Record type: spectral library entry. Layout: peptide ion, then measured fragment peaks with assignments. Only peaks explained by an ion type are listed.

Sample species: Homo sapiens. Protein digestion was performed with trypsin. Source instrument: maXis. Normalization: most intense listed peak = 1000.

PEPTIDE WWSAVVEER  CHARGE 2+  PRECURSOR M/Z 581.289
304.164   30 [y2+],
345.171   113 [a2+],
373.168   103 [b2+],
532.273   327 [y4+],
631.343   180 [y5+],
702.381   153 [y6+],
789.410   1000 [y7+],
975.495   347 [y8+],
1161.571   218 [precursor+]
P(correct): 99%